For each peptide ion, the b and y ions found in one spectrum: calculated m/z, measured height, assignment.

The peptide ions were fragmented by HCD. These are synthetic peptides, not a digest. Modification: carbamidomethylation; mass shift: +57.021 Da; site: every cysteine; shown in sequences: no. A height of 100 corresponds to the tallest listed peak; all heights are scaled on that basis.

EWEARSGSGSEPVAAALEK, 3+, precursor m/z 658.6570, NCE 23
147.113,1 y1
276.155,1 y2
316.129,4 b2
351.213,1 y7^2+
389.239,2 y3
399.740,100 y8^2+
445.172,1 b3
452.201,1 b8^2+
460.277,4 y4
464.261,2 y9^2+
480.712,1 b9^2+
507.777,1 y10^2+
524.228,2 b10^2+
531.314,7 y5
536.288,1 y11^2+
588.749,12 b11^2+
602.351,18 y6
608.314,1 y13^2+
651.830,1 y14^2+
672.310,1 b5
686.810,1 b13^2+
701.419,7 y7
722.329,1 b14^2+
729.881,4 y15^2+
757.847,1 b15^2+
759.342,1 b6
765.400,10 y16^2+
798.472,83 y8
829.921,21 y17^2+
903.396,1 b8
922.961,1 y18^2+
927.515,4 y9
960.417,1 b9
1014.547,1 y10
1047.449,2 b10
1071.568,1 y11
1176.492,14 b11

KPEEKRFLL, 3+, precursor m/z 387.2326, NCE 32
132.102,52 y1
226.155,4 b2
245.186,8 y2
338.729,3 y5^2+
355.198,5 b3
384.722,4 b6^2+
458.256,10 b7^2+
467.771,10 y7^2+
514.798,4 b8^2+
516.298,100 y8^2+
548.355,20 y4
676.450,42 y5
805.493,83 y6
934.536,99 y7

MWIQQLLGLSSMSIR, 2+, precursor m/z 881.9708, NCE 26
175.119,14 y1
288.203,6 y2
318.127,64 b2
375.235,7 y3
397.215,2 y7^2+
431.211,18 b3
506.276,5 y4
559.270,8 b4
593.308,14 y5
666.869,7 y12^2+
680.340,42 y6
687.328,11 b5
793.424,15 y7
800.412,25 b6
850.445,100 y8
913.496,8 b7
963.529,73 y9
970.518,5 b8
1076.613,47 y10
1083.602,7 b9
1204.672,40 y11
1332.730,42 y12
1445.814,20 y13

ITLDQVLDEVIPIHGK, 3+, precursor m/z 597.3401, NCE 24
147.113,2 y1
204.134,7 y2
215.139,55 b2
276.169,14 y5^2+
328.223,1 b3
332.711,8 y6^2+
341.193,6 y3
382.245,3 y7^2+
443.250,4 b4
446.766,3 y8^2+
454.277,2 y4
504.280,6 y9^2+
551.330,97 y5
560.822,7 y10^2+
571.309,6 b5
610.356,4 y11^2+
664.414,27 y6
670.377,14 b6
674.385,8 y12^2+
731.899,27 y13^2+
763.482,9 y7
783.461,5 b7
788.441,100 y14^2+
838.965,51 y15^2+
892.525,6 y8
898.488,5 b8
1007.552,11 y9
1027.531,12 b9
1120.636,3 y10
1126.599,11 b10